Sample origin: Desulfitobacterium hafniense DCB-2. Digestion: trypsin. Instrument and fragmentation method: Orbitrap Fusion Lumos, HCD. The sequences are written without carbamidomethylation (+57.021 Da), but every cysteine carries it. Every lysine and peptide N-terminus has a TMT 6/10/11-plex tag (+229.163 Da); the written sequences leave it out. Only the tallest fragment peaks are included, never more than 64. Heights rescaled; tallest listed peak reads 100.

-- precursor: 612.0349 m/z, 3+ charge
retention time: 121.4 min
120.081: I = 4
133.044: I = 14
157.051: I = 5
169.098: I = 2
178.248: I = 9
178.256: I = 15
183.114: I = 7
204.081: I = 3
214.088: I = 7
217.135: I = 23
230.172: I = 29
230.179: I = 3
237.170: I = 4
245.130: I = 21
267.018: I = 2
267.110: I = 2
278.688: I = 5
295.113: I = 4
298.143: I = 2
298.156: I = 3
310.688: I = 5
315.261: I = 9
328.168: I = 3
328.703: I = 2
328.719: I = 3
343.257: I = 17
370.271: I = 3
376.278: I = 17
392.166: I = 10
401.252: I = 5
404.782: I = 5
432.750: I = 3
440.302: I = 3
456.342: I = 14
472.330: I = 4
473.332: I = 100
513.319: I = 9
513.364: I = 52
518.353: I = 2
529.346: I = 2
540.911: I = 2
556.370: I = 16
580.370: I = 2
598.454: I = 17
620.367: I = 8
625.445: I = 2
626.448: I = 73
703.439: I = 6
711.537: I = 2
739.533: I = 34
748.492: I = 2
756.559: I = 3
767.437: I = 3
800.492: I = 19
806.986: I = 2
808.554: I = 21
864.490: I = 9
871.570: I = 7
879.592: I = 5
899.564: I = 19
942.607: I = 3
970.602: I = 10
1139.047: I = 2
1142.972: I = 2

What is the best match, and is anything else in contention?
ILGILCAPFM[Oxidation]PK
Confidence: high, 99%

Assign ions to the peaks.
473.332 [y(2)], 626.448 [b(4)], 513.364 [b(3)], 739.533 [b(5)], 230.172 [cleaved tag], 217.135 [internal PF-CO], 245.130 [internal PF], 800.492 [y(5)-CH4SO], 899.564 [b(6)], 376.278 [y(1)], 343.257 [b(1)], 598.454 [a(4)], 556.370 [y(3)-CH4SO], 133.044 [immonium C(cam)], 456.342 [b(2)], 970.602 [b(7)], 392.166 [internal PFM[Oxidation]], 864.490 [y(5)], 315.261 [a(1)], 620.367 [y(3)], 871.570 [a(6)], 703.439 [y(4)-CH4SO], 278.688 [y(3)-CH4SO++], 310.688 [y(3)++], 295.113 [internal FM[Oxidation]], 120.081 [immonium F], 237.170 [y(2)++], 767.437 [y(4)], 432.750 [y(5)++], 942.607 [a(7)], 711.537 [a(5)], 169.098 [internal AP]